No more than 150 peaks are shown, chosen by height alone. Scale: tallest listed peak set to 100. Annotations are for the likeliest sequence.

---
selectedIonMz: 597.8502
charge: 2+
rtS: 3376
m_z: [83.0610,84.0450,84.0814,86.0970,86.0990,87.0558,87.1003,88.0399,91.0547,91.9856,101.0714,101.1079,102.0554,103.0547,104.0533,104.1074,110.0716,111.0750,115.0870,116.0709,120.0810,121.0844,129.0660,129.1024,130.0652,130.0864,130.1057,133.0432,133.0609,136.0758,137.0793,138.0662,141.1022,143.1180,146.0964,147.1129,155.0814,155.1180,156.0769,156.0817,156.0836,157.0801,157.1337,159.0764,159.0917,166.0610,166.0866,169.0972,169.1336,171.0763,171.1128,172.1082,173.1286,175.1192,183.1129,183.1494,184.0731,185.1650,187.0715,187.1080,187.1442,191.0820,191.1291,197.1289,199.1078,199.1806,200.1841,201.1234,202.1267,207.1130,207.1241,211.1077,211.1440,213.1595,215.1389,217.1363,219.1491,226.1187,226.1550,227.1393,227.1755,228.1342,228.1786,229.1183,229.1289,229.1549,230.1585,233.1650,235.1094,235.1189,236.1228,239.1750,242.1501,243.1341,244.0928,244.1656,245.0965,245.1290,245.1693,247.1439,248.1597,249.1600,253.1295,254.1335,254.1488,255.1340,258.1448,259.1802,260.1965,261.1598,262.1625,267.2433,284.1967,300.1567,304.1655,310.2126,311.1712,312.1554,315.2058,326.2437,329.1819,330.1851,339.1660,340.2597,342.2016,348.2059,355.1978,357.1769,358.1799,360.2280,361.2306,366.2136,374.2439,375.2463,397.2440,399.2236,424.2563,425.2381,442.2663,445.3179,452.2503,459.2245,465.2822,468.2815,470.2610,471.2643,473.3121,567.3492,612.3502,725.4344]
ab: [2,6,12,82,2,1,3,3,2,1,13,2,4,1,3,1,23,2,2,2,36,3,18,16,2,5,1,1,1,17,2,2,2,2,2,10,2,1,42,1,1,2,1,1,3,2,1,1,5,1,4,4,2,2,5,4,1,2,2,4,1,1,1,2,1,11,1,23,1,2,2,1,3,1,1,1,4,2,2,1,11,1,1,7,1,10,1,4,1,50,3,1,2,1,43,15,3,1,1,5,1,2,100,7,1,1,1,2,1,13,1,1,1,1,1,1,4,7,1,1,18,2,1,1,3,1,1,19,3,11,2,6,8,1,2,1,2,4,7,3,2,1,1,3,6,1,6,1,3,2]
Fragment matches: 253.1295 y2+; 86.0970 immonium L/I; 235.1189 y2-H2O+; 244.0928 b3+; 156.0769 y1+; 120.0810 immonium F; 110.0716 immonium H; 201.1234 int. DI-CO; 357.1769 b4+; 329.1819 a4+; 129.0660 b2+; 261.1598 int. IF; 101.0714 a2+; 227.1755 int. IL; 199.1806 int. IL-CO; 360.2280 int. IFV; 374.2439 int. LIF; 229.1183 int. DI; 442.2663 a5+; 254.1335 y2+ 13C; 366.2136 y3+; 473.3121 int. LIFV; 470.2610 b5+; 247.1439 int. FV; 219.1491 int. FV-CO; 183.1494 int. IP-CO; 233.1650 int. IF-CO; 87.1003 immonium L/I 13C; 245.0965 b3+ 13C; 236.1228 y2-H2O+ 13C; 358.1799 b4+ 13C; 121.0844 immonium F 13C; 211.1440 int. IP; 342.2016 int. DIL; 88.0399 immonium D; 612.3502 y5+; 185.1650 int. VI-CO; 157.0801 y1+ 13C; 187.0715 int. AD; 330.1851 a4+ 13C; 361.2306 int. IFV 13C; 111.0750 immonium H 13C; 452.2503 b5-H2O+; 138.0662 y1-H2O+; 725.4344 y6+; 262.1625 int. IF 13C; 339.1660 b4-H2O+; 310.2126 int. VIP; 202.1267 int. DI-CO 13C; 375.2463 int. LIF 13C; 228.1786 int. IL 13C; 340.2597 int. ILI; 348.2059 y3-H2O+; 213.1595 int. VI; 255.1340 y2+ 13C2; 200.1841 int. IL-CO 13C; 159.0764 int. AD-CO; 471.2643 b5+ 13C; 465.2822 y4+; 300.1567 int. ADI
Putative peptide: GADILIFVIPH 99%
Modified residues: none; Molecular formula: C58H91N13O14; Theoretical neutral mass: 1193.6808 Da; Mass error: +4.2 ppm; Matched intensity: 73%; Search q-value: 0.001; Termini: one end was not made by the enzyme

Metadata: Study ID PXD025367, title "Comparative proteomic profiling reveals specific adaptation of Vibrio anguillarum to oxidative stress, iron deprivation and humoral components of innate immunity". Digestion of the proteins employed trypsin. MS/MS on Q Exactive, fragmentation by HCD.